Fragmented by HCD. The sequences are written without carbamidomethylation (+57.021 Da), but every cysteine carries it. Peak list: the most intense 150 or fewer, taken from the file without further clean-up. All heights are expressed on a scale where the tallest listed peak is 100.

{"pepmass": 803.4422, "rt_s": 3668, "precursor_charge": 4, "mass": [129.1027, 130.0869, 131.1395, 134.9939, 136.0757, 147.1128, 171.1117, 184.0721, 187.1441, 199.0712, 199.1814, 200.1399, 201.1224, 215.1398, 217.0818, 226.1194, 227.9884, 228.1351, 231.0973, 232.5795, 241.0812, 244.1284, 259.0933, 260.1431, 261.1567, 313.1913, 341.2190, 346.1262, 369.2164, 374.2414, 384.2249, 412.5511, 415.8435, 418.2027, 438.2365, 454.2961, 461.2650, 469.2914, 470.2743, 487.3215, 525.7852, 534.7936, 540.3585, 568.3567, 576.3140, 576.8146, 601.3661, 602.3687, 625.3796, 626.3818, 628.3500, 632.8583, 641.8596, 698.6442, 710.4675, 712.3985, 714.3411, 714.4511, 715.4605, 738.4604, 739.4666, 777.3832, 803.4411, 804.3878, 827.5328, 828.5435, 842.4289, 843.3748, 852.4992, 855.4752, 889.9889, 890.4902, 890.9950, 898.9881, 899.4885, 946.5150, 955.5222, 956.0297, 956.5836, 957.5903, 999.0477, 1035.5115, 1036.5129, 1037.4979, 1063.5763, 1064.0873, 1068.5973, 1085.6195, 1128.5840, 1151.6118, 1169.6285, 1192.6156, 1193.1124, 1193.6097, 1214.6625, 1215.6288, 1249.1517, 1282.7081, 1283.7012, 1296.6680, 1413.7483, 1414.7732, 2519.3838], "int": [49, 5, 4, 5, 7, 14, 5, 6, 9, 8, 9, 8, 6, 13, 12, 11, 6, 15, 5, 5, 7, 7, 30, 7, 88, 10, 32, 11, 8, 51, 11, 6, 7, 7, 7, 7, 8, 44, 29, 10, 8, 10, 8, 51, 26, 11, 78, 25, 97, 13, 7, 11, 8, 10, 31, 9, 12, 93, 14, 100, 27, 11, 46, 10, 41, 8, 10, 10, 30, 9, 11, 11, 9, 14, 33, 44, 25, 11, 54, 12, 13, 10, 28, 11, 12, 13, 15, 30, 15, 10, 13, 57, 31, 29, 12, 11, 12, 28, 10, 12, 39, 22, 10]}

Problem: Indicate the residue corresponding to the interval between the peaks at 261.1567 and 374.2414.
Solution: The gap comes to 113.0847. The residue that fits is leucine or isoleucine (L/I), residue mass 113.0841.

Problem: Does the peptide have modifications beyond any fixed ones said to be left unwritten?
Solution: The answer is no.

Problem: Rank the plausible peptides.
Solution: RAAAVVGINSETIMKPASISEEELLNLINK
Conf.: confident

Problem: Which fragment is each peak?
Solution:
mz,ion
129.1027,y1-18
130.0869,y1-17
147.1128,y1
171.1117,int(AV)
187.1441,int(TI-28)
199.0712,int(SE-18)
200.1399,int(IN-28)
201.1224,int(SI)
215.1398,int(TI)
217.0818,int(SE)
228.1351,int(IN)
231.0973,int(ET)
241.0812,int(EE-18)
244.1284,y2-17
259.0933,int(EE)
260.1431,int(MK)
261.1567,y2
313.1913,b7(2+)
341.2190,int(LLN)
346.1262,int(SEE)
369.2164,int(PASI)
374.2414,y3
384.2249,int(VGIN)
461.2650,b10-18(2+)
469.2914,b5
470.2743,b10(2+)
487.3215,y4
525.7852,b11-18(2+)
534.7936,b11(2+)
540.3585,a6
568.3567,b6
576.3140,b12-18(2+)
576.8146,b12-18(2+) 13C
601.3661,y5
602.3687,y5 13C
625.3796,b7
626.3818,b7 13C
632.8583,b13-18(2+)
641.8596,b13(2+)
710.4675,a8
714.4511,y6
715.4605,y6 13C
738.4604,b8
739.4666,b8 13C
803.4411,precursor(4+)
827.5328,y7
828.5435,y7 13C
852.4992,b9
855.4752,b17(2+)
889.9889,b18-18(2+)
890.4902,b18-18(2+) 13C
890.9950,b18-18(2+) 13C2
898.9881,b18(2+)
899.4885,y16(2+)
946.5150,b27(3+)
955.5222,b19(2+)
956.0297,b19(2+) 13C
956.5836,y8
957.5903,y8 13C
999.0477,b20(2+)
1063.5763,b21(2+)
1064.0873,b21(2+) 13C
1068.5973,b11
1085.6195,y9
1151.6118,b12-18
1169.6285,b12
1192.6156,b23(2+)
1193.1124,b23(2+) 13C
1193.6097,b23(2+) 13C2
1214.6625,y10
1249.1517,b24(2+)
1282.7081,b13
1283.7012,b13 13C
1296.6680,b25-18(2+)
1413.7483,b14
1414.7732,y12